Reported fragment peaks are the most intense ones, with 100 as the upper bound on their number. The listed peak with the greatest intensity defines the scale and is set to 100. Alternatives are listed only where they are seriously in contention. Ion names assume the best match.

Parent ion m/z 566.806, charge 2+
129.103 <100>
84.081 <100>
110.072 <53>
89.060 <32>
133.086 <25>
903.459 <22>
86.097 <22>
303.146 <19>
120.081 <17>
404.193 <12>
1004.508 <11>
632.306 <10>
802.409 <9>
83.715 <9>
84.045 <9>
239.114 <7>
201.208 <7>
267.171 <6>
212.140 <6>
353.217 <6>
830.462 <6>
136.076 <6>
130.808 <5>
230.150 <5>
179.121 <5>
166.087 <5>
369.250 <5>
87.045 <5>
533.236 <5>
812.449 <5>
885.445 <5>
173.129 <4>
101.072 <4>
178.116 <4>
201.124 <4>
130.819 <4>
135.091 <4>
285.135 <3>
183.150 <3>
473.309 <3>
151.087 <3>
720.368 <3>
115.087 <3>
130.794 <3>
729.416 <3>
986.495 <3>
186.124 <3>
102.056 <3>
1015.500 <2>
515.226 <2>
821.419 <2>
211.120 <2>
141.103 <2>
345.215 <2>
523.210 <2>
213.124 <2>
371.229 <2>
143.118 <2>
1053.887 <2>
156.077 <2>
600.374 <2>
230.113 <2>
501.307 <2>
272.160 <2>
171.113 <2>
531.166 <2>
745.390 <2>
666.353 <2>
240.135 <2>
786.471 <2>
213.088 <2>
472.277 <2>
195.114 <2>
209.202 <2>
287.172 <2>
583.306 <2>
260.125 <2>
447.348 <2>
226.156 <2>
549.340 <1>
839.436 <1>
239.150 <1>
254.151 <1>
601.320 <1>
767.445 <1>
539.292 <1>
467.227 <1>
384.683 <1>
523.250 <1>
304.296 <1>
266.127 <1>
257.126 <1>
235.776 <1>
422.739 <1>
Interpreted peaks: y1 +F (166.087), y2 +H (303.146), y3 +T (404.193), y4 +E (533.236), y5 +V (632.306), y6 +I (745.390), y7 +G (802.409), y8 +T (903.459), y9 +T (1004.508), b2 +KT (230.150), b5 +TGI (501.307), b6 +V (600.374), b7 +E (729.416), b8 +T (830.462), y2-H2O (285.135), y4-H2O (515.226), y8-H2O (885.445), y9-H2O (986.495), b2-H2O (212.140), b2-NH3 (213.124), b8-H2O (812.449), a5 (473.309), int. TGI-H2O (254.151), int. TTG (260.125), int. TGI (272.160), int. TGIV (371.229), int. VETH (467.227), immonium E-H2O (84.045), immonium K-NH3 (84.081), immonium L/I (86.097), immonium E (102.056), immonium H (110.072), immonium F (120.081)
Proposed peptides:
1. KTTGIVETHF (99%)
Elemental formula: C51H81N13O16; Monoisotopic mass: 1131.5924 Da; Neutral mass: 1131.597 Da; Order taken from the database: none

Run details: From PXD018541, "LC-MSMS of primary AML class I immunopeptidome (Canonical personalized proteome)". Derived from Homo sapiens. The study sought tumor-specific antigens for an anti-leukemia vaccine by deep profiling of MHC class I-presented peptides from primary acute myeloid leukemia samples of 19 patients. Immunopeptidomes were searched against personalized canonical proteomes derived from each patient's RNA sequencing. One patient sample was expanded as a xenograft tumor in immunodeficient mice. Experimental condition: material: leukemic blasts; clinical group: acute myeloid leukemia; extract: MHC class I peptides. The peptides were measured without protease digestion. The instrument was Q Exactive HF.